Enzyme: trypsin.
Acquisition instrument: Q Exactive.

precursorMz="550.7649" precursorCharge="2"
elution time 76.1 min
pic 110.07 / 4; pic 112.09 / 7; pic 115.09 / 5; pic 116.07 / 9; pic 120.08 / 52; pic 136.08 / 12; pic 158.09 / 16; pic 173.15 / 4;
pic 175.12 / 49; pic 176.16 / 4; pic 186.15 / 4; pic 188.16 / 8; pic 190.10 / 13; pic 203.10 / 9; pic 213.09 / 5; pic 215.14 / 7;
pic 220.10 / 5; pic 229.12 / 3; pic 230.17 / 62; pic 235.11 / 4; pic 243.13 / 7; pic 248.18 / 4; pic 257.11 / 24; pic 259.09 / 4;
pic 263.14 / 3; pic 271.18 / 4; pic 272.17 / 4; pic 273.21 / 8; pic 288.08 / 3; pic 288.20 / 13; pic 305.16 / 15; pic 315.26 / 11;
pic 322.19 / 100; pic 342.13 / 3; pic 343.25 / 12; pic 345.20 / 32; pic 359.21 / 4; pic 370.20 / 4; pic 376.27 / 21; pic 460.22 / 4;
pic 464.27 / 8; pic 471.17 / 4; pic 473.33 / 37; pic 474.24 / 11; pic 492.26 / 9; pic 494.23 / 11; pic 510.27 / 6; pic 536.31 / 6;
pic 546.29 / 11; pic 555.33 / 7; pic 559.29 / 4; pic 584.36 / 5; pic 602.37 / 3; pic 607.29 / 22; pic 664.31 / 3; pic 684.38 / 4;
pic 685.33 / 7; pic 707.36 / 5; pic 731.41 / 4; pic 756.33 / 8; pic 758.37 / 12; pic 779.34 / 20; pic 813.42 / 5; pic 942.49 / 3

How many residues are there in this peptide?
7 amino acid residues.

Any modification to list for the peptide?
Yes, it carries a TMT 6/10/11-plex tag on the N-terminus and deamidation on N3.

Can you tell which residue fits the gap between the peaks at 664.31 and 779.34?
The residue matching the gap of 115.03 is aspartate (D), residue mass 115.03.

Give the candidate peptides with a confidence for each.
#1 (+229.16)-DFN(+0.98)GDFR | 0.99

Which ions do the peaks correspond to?
  175.12 y1
  322.19 y2
  494.23 y4
  756.33 y6
  345.20 b1
  492.26 b2
  607.29 b3
  664.31 b4
  779.34 b5
  158.09 y1-17
  305.16 y2-17
  464.27 a2
  288.08 int. N(+0.98)GD
  112.09 immonium R-17
  120.08 immonium F
  230.17 cleaved tag

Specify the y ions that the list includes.
y1, y2, y4 and y6.